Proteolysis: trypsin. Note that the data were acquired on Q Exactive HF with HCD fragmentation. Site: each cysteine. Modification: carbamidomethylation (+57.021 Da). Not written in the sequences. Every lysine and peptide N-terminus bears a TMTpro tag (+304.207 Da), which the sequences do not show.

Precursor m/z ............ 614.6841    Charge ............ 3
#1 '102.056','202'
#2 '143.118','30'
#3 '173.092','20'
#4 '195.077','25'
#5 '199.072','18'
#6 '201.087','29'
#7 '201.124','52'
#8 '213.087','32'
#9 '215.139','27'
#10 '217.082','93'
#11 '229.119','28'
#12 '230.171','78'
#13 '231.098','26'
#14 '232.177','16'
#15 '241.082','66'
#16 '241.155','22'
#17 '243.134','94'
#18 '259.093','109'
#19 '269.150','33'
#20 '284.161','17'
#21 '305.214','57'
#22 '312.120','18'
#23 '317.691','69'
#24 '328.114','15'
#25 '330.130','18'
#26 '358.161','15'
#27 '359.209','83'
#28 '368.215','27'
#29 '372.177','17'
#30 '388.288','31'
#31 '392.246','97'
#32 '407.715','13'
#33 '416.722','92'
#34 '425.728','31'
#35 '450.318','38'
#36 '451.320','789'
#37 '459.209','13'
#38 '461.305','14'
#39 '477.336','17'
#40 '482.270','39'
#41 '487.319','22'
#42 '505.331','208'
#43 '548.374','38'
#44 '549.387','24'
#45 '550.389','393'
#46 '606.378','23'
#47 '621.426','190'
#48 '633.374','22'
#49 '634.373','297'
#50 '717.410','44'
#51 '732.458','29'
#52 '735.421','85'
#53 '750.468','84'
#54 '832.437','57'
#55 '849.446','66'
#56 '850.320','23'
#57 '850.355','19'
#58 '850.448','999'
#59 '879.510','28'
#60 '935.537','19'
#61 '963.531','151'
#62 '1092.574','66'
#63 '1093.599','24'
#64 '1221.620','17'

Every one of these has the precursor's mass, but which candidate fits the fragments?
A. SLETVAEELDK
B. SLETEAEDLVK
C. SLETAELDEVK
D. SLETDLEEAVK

Candidate D: SLETDLEEAVK. Tally of matched b and y ions: 5 for A, 6 for B, 6 for C and 13 for D.

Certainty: 99%
Explained peaks: y1 451.32 | y2 550.39 | y3 621.43 | y4 750.47 | y5 879.51 | b1 392.25 | b2 505.33 | b3 634.37 | b4 735.42 | b5 850.45 | b6 963.53 | b7 1092.57 | b8 1221.62 | y4-H2O 732.46 | b2-H2O 487.32 | b4-H2O 717.41 | b5-H2O 832.44 | a2 477.34 | a3 606.38 | a6 935.54 | internal EA-CO 173.09 | internal TD-H2O 199.07 | internal EA 201.09 | internal DL-CO 201.12 | internal ET-H2O 213.09 | internal LE-CO 215.14 | internal TD 217.08 | internal DL 229.12 | internal ET 231.10 | internal EE-H2O 241.08 | internal LE 243.13 | internal EE 259.09 | internal EEA-H2O 312.12 | internal EEA 330.13 | internal DLE 358.16 | internal LEE 372.18 | internal LETD 459.21 | Imm-E 102.06 | whole tag 305.21